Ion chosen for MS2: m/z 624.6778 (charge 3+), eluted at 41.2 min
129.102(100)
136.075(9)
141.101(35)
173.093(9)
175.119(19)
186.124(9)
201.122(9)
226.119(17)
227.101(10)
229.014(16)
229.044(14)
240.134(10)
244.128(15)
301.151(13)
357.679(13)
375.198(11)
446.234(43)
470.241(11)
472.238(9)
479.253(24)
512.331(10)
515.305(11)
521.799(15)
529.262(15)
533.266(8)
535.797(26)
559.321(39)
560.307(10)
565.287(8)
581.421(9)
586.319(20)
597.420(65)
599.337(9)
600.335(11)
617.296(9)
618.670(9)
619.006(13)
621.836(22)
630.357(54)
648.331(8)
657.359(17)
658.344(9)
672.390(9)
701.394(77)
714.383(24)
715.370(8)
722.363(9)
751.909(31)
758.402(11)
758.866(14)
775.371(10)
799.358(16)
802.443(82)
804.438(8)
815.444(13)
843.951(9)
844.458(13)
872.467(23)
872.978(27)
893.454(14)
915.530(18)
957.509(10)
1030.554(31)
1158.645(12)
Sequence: KDIDGK[Carbamidomethyl]KDITAALAAER (0.60); else KDID[Carbamidomethyl]GKKDITAALAAER (0.25)
The doubt is over which residue is modified.
From protein: Dynamin-1 (DNM1, Q05193) | Species: Homo sapiens
What each peak is under the best match: 175.119 -> y1 | 375.198 -> y3 | 446.234 -> y4 | 559.321 -> y5 | 630.357 -> y6 | 701.394 -> y7 | 802.443 -> y8 | 915.530 -> y9 | 1030.554 -> y10 | 1158.645 -> y11 | 672.390 -> y12²⁺ | 758.402 -> y14²⁺ | 872.467 -> y16²⁺ | 244.128 -> b2 | 472.238 -> b4 | 529.262 -> b5 | 714.383 -> b6 | 957.509 -> b8 | 479.253 -> b8²⁺ | 535.797 -> b9²⁺ | 586.319 -> b10²⁺ | 621.836 -> b11²⁺ | 657.359 -> b12²⁺ | 226.119 -> b2-H2O | 227.101 -> b2-NH3 | 470.241 -> b8-H2O²⁺ | 618.670 -> p-H2O³⁺ | 619.006 -> p-NH3³⁺ | 173.093 -> internal-TA

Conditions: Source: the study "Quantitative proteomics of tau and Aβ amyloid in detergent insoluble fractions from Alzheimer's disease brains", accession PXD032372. Sample species: Homo sapiens. Sample details: material: frontal cortex; clinical group: Alzheimer's disease. Enzyme: Lys-N. Acquisition: HCD on Orbitrap Eclipse.